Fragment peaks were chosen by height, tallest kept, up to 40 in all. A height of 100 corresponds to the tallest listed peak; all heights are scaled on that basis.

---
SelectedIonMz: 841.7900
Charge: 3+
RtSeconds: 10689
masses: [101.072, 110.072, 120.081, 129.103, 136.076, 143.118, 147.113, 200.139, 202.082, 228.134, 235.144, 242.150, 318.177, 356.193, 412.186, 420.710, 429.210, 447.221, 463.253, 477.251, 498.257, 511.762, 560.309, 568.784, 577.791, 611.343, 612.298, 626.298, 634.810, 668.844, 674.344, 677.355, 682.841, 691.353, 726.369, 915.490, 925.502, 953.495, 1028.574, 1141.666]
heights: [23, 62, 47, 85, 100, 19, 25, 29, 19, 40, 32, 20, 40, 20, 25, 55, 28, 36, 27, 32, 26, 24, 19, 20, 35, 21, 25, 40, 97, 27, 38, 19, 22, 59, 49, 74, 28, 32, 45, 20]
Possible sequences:
#1 FRGHLDNISNNLLIGAINIENGK selected as M+1 (90%)
Explained intensity: 80%
Protein: Aconitate hydratase, mitochondrial (ACO2, Q99798)
Observed mass: 2522.348 Da (M+1 peak)
Annotated peaks: 110.072 [immonium H] | 120.081 [immonium F] | 129.103 [y1-18] | 147.113 [y1] | 200.139 [internal-NI-28] | 202.082 [internal-SN] | 228.134 [internal-NI] | 242.150 [internal-IGA] | 318.177 [y3] | 356.193 [internal-GAIN] | 420.710 [b7^2+] | 429.210 [y4-18] | 447.221 [y4] | 477.251 [b8^2+] | 498.257 [b4] | 511.762 [b9-18^2+] | 560.309 [y5] | 568.784 [b10-18^2+] | 577.791 [b10^2+] | 611.343 [b5] | 626.298 [b11-17^2+] | 634.810 [b11^2+] | 674.344 [y6] | 682.841 [b12-17^2+] | 691.353 [b12^2+] | 726.369 [b6] | 915.490 [y9] | 925.502 [a8] | 953.495 [b8] | 1028.574 [y10] | 1141.666 [y11]

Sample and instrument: Sample source (organism): Homo sapiens. PBMCs cultured untreated; cytoplasmic protein fraction isolated, digested and analysed by LC-MS/MS on a Q Exactive high-resolution mass spectrometer. Recorded for this sample: material: peripheral blood mononuclear cells; treatment: untreated control; extract: cytoplasmic proteins; method: LC-MS/MS, Q Exactive. Protease used: trypsin. Fragmentation was carried out by HCD.